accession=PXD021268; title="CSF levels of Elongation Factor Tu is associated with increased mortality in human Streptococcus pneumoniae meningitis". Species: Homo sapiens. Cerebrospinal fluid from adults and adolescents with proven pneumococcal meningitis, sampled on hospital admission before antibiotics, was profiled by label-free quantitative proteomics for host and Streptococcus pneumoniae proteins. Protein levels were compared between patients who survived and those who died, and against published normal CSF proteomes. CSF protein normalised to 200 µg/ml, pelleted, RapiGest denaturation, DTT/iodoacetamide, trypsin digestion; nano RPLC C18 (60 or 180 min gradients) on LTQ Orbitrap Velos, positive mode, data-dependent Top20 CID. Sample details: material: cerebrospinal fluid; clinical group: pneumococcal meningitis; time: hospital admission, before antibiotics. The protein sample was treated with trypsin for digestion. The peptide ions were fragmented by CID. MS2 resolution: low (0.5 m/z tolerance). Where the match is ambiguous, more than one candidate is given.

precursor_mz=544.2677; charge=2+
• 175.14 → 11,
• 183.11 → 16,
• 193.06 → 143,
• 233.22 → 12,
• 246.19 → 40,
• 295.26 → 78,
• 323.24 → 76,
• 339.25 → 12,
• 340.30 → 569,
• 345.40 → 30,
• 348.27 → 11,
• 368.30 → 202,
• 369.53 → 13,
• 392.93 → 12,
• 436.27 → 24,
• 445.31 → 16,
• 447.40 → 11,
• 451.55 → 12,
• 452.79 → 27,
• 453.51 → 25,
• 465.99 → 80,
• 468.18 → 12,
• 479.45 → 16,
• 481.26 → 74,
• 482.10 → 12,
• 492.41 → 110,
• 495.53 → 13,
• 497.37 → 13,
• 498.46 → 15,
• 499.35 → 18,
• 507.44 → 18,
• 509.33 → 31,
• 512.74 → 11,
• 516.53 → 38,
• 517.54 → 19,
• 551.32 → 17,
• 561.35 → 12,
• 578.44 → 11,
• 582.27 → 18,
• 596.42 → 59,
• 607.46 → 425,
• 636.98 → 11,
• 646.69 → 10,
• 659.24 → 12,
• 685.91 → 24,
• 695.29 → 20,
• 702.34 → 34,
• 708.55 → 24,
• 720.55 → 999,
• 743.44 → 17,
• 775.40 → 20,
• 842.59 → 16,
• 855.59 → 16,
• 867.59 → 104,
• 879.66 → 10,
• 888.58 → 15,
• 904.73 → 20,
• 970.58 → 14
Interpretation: [+57.0215]-YFIDFVAR 85%
Modified residues: carbamidomethylation on the N-terminus
Elemental formula: C53H74N12O13
Calculated mass: 1086.5498 Da
Explained intensity: 77%
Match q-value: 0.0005
From protein: Kininogen-1 (KNG1, P01042)
Location: 317-324
Neutral mass: 1086.521 Da
Order taken from the database: A7-R8
What each peak is: y2 at 246.19, y3 at 345.40, y4 at 492.41, y5 at 607.46, y6 at 720.55, y7 at 867.59, b2 at 368.30, b3 at 481.26, b4 at 596.42, y5-H2O++ at 295.26, a1 at 193.06, a2 at 340.30, a3 at 453.51, b3 isotope at 482.10